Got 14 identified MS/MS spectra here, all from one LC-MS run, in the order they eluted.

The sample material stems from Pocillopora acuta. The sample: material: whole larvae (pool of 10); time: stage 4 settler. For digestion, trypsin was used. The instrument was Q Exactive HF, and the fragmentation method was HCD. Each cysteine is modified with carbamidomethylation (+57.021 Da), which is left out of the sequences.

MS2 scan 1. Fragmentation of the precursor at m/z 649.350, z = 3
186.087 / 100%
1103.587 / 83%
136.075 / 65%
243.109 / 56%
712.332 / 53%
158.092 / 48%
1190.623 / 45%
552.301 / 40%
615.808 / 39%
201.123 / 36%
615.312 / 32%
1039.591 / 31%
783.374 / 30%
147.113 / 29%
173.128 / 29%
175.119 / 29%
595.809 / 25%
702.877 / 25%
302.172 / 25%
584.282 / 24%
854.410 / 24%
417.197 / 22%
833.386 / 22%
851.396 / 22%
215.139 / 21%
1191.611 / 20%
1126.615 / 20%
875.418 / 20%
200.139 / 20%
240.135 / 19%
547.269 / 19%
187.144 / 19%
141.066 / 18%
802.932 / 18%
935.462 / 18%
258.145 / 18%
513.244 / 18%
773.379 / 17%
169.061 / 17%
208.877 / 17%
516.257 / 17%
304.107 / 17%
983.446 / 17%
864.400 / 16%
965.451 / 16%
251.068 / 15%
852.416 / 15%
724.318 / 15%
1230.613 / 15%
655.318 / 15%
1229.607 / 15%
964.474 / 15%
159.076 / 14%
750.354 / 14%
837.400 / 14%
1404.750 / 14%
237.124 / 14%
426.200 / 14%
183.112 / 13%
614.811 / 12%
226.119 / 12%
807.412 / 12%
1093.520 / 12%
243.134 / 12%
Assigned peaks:
147.11  y1 +K
1103.59  y10
552.30  y10++
1190.62  y11 +S
595.81  y11++
1404.75  y13 +TL
702.88  y13++
802.93  y15++ +TV
186.09  b2 +NA
243.11  b3 +G
1039.59  y10-CH4SO
1126.62  y11-CH4SO
169.06  b2-NH3
426.20  b5-NH3
158.09  a2
240.14  internal GVT-H2O
258.15  internal GVT
302.17  internal TVT
Call: NAGVTVTLSPAQM[Oxidation]GNTLKK
P(correct): 90%
Other possibilities: -
Modified residues: oxidation on M13
Bonds covered: 7 of 18
Order not fixed by the main ion series: N1-A2, T5-V6, T7-L8, P10-K18
Likely co-fragmented peptide: IPATGM[Oxidation]YTIEAAGAAGGHDK (3+, m/z 649.65): y5 513.24, y6 584.28, y7 655.32, y8 712.33, b7 750.35, y9 783.37, b8 851.40, y10 854.41, b9 964.47, b10 1093.52

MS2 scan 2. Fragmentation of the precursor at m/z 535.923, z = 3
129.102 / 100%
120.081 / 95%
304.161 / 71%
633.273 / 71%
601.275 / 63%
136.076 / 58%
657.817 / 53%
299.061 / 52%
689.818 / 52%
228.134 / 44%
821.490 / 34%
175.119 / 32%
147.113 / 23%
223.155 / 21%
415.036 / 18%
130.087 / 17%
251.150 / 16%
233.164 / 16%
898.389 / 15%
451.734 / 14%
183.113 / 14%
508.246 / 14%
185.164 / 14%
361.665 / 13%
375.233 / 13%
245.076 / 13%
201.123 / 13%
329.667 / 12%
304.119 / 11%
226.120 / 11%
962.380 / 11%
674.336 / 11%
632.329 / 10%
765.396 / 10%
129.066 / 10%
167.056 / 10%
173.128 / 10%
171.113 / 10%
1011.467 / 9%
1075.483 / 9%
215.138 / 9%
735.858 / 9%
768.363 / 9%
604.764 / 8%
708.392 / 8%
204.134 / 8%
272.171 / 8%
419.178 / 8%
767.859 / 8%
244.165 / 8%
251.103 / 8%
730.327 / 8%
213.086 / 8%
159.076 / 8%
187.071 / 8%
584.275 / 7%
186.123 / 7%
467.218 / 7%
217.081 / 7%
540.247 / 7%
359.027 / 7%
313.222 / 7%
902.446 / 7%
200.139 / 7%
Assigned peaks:
175.12  y1 +R
304.16  y2 +E
361.67  y5++ +M[Oxidation]RD
419.18  y6++ +D
540.25  y8++ +LE
604.76  y9++ +E
633.27  y10++ +G
689.82  y11++ +L
767.86  y13++ +GV
129.07  b2 +AG
228.13  b3 +V
329.67  y5-CH4SO++
508.25  y8-CH4SO++
601.28  y10-CH4SO++
657.82  y11-CH4SO++
735.86  y13-CH4SO++
200.14  a3
768.36  y13++ 13C
Call: AGVLGELEDM[Oxidation]RDER
P(correct): 99%
Other possibilities: -
Modified residues: oxidation on M10
Bonds covered: 10 of 13
Order not fixed by the main ion series: L7-E8, M10-D12

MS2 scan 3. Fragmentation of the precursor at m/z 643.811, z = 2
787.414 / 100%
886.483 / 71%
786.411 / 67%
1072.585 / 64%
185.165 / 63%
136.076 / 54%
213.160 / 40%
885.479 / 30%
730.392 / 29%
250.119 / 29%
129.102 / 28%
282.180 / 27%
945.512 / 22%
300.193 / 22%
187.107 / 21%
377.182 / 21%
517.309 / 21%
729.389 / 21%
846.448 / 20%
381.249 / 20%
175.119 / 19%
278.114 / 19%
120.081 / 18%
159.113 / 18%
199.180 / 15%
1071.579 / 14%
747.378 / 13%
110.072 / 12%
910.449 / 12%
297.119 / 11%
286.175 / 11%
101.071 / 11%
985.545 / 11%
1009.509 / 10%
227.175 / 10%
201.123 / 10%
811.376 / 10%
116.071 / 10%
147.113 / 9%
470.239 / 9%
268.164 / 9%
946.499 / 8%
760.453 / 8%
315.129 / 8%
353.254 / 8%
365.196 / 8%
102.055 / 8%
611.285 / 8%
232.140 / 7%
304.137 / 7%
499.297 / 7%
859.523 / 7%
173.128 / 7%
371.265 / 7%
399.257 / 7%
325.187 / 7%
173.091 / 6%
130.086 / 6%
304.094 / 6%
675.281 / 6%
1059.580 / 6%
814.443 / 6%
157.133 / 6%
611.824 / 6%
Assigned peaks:
175.12  y1 +R
811.38  y6
910.45  y7 +V
1009.51  y8 +V
278.11  b2 +NY
377.18  b3 +V
747.38  y6-CH4SO
846.45  y7-CH4SO
945.51  y8-CH4SO
250.12  a2
120.08  F immonium
136.08  Y immonium
Call: NYVVLNDM[Oxidation]FR
P(correct): 90%
Other possibilities: -
Modified residues: oxidation on M8
Bonds covered: 4 of 9
Order not fixed by the main ion series: N1-Y2, L5-F9
Likely co-fragmented peptide: LVSVVGPDSVVGR (2+, m/z 642.37): b2 213.16, y2 232.14, b3 300.19, b4 399.26, y5 517.31, y7 729.39, y8 786.41, y9 885.48, y11 1071.58

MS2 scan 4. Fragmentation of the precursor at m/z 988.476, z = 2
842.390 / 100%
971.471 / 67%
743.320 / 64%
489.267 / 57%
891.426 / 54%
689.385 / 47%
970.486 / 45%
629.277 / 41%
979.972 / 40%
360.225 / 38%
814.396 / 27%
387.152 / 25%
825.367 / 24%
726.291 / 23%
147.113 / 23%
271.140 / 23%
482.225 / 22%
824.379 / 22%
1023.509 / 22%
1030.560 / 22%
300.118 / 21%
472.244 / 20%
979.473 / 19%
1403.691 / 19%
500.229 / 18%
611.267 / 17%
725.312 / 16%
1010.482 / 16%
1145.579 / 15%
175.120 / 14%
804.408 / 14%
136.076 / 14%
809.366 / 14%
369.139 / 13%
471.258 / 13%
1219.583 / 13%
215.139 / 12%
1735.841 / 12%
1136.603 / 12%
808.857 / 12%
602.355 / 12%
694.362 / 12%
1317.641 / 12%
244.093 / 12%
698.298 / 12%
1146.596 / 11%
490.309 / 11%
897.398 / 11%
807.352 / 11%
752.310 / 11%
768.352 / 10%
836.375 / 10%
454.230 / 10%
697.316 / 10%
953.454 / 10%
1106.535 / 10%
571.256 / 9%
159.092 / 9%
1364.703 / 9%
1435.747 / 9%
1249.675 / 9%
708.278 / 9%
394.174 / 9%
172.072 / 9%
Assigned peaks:
147.11  y1 +K
697.32  y7
768.35  y8 +A
897.40  y9 +E
1010.48  y10 +L
1317.64  y13 +GHI
1106.54  y11-NH3
836.38  b8-NH3
979.47  precursor-H2O++
979.97  precursor-NH3++
Call: QALTNMGHILEAGGSSFDK
P(correct): 90%
Other possibilities: -
Modified residues: none
Bonds covered: 6 of 18
Order not fixed by the main ion series: Q1-M6, G7-I9, G13-D18

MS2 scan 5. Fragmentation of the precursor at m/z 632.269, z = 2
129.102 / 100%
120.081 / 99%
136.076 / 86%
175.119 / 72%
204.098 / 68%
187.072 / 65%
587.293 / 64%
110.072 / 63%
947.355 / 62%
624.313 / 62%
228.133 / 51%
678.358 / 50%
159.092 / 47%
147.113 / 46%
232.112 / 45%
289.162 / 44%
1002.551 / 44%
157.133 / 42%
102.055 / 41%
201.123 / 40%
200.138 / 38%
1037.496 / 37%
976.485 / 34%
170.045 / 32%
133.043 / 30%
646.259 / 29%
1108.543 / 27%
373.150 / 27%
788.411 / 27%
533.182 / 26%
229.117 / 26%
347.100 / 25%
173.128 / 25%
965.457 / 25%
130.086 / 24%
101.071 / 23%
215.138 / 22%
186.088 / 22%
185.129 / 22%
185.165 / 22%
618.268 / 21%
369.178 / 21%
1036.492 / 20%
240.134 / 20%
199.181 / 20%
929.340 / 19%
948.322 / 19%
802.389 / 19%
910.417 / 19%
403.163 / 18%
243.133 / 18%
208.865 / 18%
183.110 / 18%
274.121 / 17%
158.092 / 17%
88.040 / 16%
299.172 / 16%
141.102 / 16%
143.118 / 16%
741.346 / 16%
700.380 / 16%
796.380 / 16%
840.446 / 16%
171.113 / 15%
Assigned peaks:
204.10  y2 +NA
618.27  y6
373.15  b3 +WGE
533.18  b4 +C
646.26  b5 +L
947.36  b8 +EGD
186.09  y2-H2O
187.07  y2-NH3
299.17  y3-H2O
929.34  b8-H2O
88.04  D immonium
102.06  E immonium
133.04  C(cam) immonium
159.09  W immonium
Call: WGECLEGDLNA
P(correct): 99%
Other possibilities: -
Modified residues: only the fixed ones
Bonds covered: 5 of 10
Order not fixed by the main ion series: W1-E3, E6-D8, N10-A11
Likely co-fragmented peptide: RAPFDLFENR (2+, m/z 632.83): y1 175.12, y2 289.16, b5 587.29, y5 678.36, b6 700.38, b8 976.49, y9 1108.54

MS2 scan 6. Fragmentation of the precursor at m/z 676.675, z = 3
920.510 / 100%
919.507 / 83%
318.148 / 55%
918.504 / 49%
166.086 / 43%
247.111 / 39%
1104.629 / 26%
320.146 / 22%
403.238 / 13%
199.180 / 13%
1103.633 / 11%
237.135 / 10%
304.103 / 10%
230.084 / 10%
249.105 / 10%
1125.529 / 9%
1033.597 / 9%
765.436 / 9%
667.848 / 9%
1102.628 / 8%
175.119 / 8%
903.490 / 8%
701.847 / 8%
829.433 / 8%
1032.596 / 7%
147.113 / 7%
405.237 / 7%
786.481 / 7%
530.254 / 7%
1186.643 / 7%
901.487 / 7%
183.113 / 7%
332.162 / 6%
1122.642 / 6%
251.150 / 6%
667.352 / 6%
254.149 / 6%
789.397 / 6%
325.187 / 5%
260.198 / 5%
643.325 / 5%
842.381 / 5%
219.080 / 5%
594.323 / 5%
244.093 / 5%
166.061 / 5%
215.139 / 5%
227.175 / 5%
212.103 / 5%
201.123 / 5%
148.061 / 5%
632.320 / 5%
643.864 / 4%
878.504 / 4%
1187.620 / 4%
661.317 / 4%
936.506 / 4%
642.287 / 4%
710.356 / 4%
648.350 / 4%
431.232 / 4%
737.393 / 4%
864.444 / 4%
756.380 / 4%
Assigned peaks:
175.12  y1 +R
530.25  y4 +HM[Oxidation]A
643.33  y5 +L
829.43  y7 +SV
1186.64  y10 +PFL
237.14  b2 +VH
842.38  b7
765.44  y7-CH4SO
1122.64  y10-CH4SO
Call: VHFENNTPFLSVLHM[Oxidation]AR
P(correct): 90%
Other possibilities: -
Modified residues: oxidation on M15
Bonds covered: 6 of 16
Order not fixed by the main ion series: V1-H2, F3-T7, P8-L10, S11-V12, H14-A16

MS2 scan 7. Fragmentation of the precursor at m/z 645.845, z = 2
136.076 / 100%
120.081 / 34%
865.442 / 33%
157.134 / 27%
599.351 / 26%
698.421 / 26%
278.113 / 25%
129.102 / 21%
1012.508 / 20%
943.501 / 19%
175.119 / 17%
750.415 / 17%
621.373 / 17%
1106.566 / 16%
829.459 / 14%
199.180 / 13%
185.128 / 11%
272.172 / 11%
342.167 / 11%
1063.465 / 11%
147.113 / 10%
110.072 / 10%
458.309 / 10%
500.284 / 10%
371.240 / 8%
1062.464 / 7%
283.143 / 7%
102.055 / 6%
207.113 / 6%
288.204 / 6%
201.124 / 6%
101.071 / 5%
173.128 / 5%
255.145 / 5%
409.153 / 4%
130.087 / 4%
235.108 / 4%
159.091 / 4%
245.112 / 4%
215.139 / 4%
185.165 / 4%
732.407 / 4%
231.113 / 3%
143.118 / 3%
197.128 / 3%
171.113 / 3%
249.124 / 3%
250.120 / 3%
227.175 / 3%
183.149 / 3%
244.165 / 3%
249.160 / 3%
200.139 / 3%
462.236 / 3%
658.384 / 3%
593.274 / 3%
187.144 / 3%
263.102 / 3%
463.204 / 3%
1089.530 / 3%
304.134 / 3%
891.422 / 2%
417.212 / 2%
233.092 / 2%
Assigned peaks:
175.12  y1 +R
272.17  y2 +P
371.24  y3 +V
500.28  y4 +E
599.35  y5 +V
698.42  y6 +V
829.46  y7 +M
943.50  y8 +N
1106.57  y9 +Y
185.13  b2 +AI
462.24  b4 +YN
593.27  b5 +M
255.15  y2-NH3
1089.53  y9-NH3
157.13  a2
197.13  internal VP
409.15  internal YNM
102.06  E immonium
136.08  Y immonium
Call: AIYNMVVEVPR
P(correct): 99%
Other possibilities: -
Modified residues: none
Bonds covered: 9 of 10
Order not fixed by the main ion series: A1-I2
Likely co-fragmented peptide: GGYFDEYGIIR (2+, m/z 645.31): b3 278.11, y2 288.20, y4 458.31, y5 621.37, y6 750.42, y7 865.44, y8 1012.51

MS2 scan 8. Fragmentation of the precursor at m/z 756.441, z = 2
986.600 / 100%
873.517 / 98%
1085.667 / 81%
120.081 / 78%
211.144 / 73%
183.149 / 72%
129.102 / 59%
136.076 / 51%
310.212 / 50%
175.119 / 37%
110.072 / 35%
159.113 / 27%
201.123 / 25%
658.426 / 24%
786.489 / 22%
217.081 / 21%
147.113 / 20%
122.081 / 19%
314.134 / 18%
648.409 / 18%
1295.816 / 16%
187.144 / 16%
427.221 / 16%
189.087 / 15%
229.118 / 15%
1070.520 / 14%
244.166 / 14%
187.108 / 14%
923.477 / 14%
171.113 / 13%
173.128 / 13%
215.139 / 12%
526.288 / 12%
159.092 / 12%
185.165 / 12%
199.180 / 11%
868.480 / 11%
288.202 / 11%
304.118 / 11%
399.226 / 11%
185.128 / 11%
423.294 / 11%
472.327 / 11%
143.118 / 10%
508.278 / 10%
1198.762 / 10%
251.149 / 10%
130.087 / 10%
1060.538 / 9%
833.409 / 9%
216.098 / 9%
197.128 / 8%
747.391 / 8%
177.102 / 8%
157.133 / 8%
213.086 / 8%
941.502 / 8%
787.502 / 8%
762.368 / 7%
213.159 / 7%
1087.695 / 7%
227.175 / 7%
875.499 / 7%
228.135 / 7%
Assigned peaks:
175.12  y1 +R
288.20  y2 +L
472.33  y4 +AI
658.43  y6 +SV
786.49  y7 +Q
873.52  y8 +S
986.60  y9 +L
1085.67  y10 +V
1198.76  y11 +I
1295.82  y12 +P
648.41  y12++
217.08  b2 +SE
314.13  b3 +P
427.22  b4 +I
526.29  b5 +V
941.50  b9
508.28  b5-H2O
923.48  b9-H2O
189.09  a2
399.23  a4
310.21  internal PIV
423.29  internal PIVL
Call: SEPIVLSQSVAILR
P(correct): 99%
Other possibilities: -
Modified residues: none
Bonds covered: 11 of 13
Order not fixed by the main ion series: S1-E2, A11-I12

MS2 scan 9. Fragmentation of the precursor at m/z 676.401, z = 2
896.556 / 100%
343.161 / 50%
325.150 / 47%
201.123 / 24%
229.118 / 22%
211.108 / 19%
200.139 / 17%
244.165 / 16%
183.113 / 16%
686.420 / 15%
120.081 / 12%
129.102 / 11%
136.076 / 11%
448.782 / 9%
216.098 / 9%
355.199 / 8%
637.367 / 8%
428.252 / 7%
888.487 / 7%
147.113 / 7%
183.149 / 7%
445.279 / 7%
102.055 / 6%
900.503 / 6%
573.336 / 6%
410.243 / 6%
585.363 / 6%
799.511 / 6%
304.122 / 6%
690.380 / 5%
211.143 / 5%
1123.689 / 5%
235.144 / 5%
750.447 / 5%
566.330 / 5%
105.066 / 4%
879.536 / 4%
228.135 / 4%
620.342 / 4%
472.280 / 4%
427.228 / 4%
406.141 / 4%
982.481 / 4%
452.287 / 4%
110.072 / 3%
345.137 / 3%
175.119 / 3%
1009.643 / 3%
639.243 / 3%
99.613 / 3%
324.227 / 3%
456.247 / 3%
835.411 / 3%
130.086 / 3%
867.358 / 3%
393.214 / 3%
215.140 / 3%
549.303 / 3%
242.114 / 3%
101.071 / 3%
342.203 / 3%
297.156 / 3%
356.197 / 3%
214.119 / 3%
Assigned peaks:
147.11  y1 +K
445.28  y4 +NAL
573.34  y5 +Q
686.42  y6 +L
799.51  y7 +I
896.56  y8 +P
448.78  y8++
1009.64  y9 +I
1123.69  y10 +N
229.12  b2 +EV
343.16  b3 +N
456.25  b4 +I
129.10  y1-H2O
130.09  y1-NH3
428.25  y4-NH3
879.54  y8-NH3
211.11  b2-H2O
325.15  b3-H2O
102.06  a1
201.12  a2
183.15  internal IP-CO
200.14  internal NI-CO
211.14  internal IP
214.12  internal VN
228.14  internal NI
324.23  internal IPI
427.23  internal LQNA
452.29  internal PILQ
566.33  internal PILQN
637.37  internal PILQNA
101.07  Q immonium
Call: EVNIPILQNALK
P(correct): 99%
Other possibilities: -
Modified residues: none
Bonds covered: 8 of 11
Order not fixed by the main ion series: E1-V2, N9-L11

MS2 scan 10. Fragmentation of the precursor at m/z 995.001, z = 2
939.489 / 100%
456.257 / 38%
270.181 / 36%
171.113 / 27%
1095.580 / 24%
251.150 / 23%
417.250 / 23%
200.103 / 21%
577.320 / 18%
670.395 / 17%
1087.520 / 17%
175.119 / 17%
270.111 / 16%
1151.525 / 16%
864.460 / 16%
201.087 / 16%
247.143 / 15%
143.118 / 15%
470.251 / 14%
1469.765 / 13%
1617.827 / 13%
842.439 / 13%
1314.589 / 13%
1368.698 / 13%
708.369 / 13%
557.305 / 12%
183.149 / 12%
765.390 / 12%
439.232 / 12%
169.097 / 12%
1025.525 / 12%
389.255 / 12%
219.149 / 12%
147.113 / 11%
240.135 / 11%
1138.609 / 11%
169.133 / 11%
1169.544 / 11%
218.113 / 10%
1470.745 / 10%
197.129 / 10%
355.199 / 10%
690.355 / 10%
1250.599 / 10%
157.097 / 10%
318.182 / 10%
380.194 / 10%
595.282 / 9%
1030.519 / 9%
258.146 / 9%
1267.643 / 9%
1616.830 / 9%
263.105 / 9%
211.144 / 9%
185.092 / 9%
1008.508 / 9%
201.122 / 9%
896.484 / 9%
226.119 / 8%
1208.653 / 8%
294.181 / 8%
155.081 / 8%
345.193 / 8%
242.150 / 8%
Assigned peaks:
175.12  y1 +R
896.48  y8
1025.53  y9 +E
1138.61  y10 +L
1267.64  y11 +E
1368.70  y12 +T
1616.83  y14 +FT
169.10  b2 +AP
226.12  b3 +G
1008.51  y9-NH3
1617.83  y14 13C
Call: APGFFTTELETGYIVTSR
P(correct): 90%
Other possibilities: -
Modified residues: none
Bonds covered: 9 of 17
Order not fixed by the main ion series: A1-P2, F5-T6, T11-S17

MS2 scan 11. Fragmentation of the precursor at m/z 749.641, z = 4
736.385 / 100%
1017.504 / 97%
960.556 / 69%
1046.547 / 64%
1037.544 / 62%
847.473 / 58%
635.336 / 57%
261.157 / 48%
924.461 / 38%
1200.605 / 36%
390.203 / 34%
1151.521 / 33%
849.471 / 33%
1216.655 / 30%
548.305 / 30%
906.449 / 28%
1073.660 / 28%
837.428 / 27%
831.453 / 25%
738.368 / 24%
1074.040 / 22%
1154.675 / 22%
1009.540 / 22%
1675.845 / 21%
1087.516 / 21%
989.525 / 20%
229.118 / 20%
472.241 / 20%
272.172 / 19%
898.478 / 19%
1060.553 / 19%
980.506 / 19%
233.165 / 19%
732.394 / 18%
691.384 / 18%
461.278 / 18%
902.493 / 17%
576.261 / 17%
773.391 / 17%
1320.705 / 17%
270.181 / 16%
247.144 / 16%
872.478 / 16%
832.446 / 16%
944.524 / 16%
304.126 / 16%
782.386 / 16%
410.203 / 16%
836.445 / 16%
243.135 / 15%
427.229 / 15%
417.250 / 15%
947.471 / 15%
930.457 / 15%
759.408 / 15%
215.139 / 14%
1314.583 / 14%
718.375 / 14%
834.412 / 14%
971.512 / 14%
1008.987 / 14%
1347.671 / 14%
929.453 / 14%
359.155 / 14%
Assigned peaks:
261.16  y2 +NK
461.28  y4 +TV
548.31  y5 +S
635.34  y6 +S
736.39  y7 +T
849.47  y8 +L
1320.71  y12
898.48  y16++
837.43  b7
924.46  b8 +S
1037.54  b9 +L
1200.61  b10 +Y
1347.67  b11 +F
1675.85  b14 +NTI
1017.50  b17++ +KDD
1074.04  b18++ +I
718.38  y7-H2O
831.45  y8-H2O
832.45  y8-NH3
1060.55  y10-NH3
759.41  y14-NH3++
304.13  b3-H2O
906.45  b8-H2O
1008.99  b17-NH3++
215.14  internal TI
229.12  internal DI
359.16  internal KDD
472.24  internal IKDD
Call: FSSRPYVSLYFNTIKDDILTSSTVNK
P(correct): 99%
Other possibilities: -
Modified residues: none
Bonds covered: 13 of 25
Order not fixed by the main ion series: F1-V7, N12-I14, K15-D17, T23-V24, N25-K26
Likely co-fragmented peptide: LGANAILGVSLAICK (2+, m/z 750.43): b5 427.23, y6 691.38, y8 847.47, y9 960.56

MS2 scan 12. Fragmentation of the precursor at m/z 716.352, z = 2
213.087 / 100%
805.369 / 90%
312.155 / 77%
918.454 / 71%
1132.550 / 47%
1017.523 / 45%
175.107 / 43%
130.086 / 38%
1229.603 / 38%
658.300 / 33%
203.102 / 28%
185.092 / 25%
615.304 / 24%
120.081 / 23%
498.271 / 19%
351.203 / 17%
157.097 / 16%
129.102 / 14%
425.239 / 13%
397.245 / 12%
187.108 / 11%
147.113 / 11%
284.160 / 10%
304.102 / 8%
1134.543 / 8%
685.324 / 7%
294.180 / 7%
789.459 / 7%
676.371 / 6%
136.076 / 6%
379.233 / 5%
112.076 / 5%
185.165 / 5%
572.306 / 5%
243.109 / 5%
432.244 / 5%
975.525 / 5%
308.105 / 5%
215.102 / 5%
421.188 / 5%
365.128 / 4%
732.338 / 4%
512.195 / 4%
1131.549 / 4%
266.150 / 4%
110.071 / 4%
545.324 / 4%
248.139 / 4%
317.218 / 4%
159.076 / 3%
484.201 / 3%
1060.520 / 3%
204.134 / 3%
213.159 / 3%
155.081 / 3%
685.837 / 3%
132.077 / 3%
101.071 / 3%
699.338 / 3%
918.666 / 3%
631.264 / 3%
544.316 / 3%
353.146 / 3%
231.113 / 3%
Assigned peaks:
147.11  y1 +K
294.18  y2 +F
351.20  y3 +G
498.27  y4 +F
658.30  y5 +C
805.37  y6 +F
918.45  y7 +I
1017.52  y8 +V
1132.55  y9 +D
1229.60  y10 +P
615.30  y10++
203.10  b2 +TT
129.10  y1-H2O
130.09  y1-NH3
185.09  b2-H2O
175.11  a2
185.17  internal VI-CO
187.11  internal DV-CO
213.09  internal PD
213.16  internal VI
215.10  internal DV
308.11  internal FC
312.16  internal PDV
365.13  internal CFG
421.19  internal IFC
425.24  internal PDVI
512.20  internal FCFG
572.31  internal PDVIF
732.34  internal PDVIFC
120.08  F immonium
Call: TTPDVIFCFGFK
P(correct): 99%
Other possibilities: -
Modified residues: only the fixed ones
Bonds covered: 10 of 11
Order not fixed by the main ion series: none

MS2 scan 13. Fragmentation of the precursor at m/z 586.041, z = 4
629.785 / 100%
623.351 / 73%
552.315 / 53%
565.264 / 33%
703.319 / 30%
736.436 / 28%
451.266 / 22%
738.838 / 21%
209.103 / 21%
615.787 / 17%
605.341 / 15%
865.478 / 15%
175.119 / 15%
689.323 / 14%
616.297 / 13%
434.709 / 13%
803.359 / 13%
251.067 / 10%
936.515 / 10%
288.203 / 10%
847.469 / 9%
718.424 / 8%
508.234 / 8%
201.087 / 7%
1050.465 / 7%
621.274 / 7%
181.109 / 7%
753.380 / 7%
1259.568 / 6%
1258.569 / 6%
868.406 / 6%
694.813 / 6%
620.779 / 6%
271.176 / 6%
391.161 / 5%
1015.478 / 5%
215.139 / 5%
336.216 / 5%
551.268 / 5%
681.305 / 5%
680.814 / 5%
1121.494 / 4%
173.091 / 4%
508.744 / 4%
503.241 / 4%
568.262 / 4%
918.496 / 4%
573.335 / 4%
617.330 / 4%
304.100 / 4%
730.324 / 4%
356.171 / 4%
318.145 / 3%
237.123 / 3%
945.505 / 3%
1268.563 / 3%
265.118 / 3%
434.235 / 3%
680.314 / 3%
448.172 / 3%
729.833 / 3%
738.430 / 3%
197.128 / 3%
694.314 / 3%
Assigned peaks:
175.12  y1 +R
288.20  y2 +I
451.27  y3 +Y
552.32  y4 +T
623.35  y5 +A
736.44  y6 +L
865.48  y7 +E
936.52  y8 +A
209.10  b2 +HA
356.17  b3 +F
503.24  b4 +F
753.38  b6 +LH
868.41  b7 +D
434.71  b7++
1015.48  b8 +F
565.26  b9++ +N
1258.57  b10 +E
629.79  b10++
703.32  b11++ +F
738.84  b12++ +A
803.36  b13++ +E
271.18  y2-NH3
434.24  y3-NH3
605.34  y5-H2O
718.42  y6-H2O
847.47  y7-H2O
918.50  y8-H2O
620.78  b10-H2O++
621.27  b10-NH3++
694.31  b11-H2O++
729.83  b12-H2O++
730.32  b12-NH3++
181.11  a2
173.09  internal AT
201.09  internal AE
237.12  internal TY-CO
265.12  internal TY
391.16  internal FNE
1259.57  b10 13C
Call: HAFFLHDFNEFAELATYIR
P(correct): 99%
Other possibilities: -
Modified residues: none
Bonds covered: 16 of 18
Order not fixed by the main ion series: H1-A2, L5-H6

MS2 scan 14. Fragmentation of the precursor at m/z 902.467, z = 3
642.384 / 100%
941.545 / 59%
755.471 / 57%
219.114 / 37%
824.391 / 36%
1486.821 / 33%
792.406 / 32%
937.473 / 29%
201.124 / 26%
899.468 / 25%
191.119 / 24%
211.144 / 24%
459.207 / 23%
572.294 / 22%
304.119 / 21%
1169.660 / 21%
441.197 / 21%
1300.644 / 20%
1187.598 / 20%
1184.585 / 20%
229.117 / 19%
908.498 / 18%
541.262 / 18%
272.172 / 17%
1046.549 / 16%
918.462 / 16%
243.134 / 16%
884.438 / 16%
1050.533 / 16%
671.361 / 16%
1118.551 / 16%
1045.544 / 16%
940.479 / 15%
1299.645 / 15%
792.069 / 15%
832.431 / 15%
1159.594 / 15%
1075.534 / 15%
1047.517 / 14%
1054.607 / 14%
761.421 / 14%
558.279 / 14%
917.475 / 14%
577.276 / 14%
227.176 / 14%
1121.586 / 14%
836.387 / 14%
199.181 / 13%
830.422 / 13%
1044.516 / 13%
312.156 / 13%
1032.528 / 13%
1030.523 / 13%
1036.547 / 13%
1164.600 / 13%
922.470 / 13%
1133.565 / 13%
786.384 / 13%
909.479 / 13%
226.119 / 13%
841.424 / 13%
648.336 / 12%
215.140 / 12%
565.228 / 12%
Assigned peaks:
642.38  y6
755.47  y7 +L
941.55  y8 +W
1169.66  y10 +DL
229.12  b2 +LD
459.21  b4 +TE
572.29  b5 +I
671.36  b6 +V
312.16  b3-H2O
441.20  b4-H2O
841.42  b8-H2O
201.12  a2
Call: LDTEIVSTVETGYQDLWLPLEGVK
P(correct): 90%
Other possibilities: -
Modified residues: none
Bonds covered: 8 of 23
Order not fixed by the main ion series: L1-D2, T3-E4, S7-Q14, D15-L16, P19-K24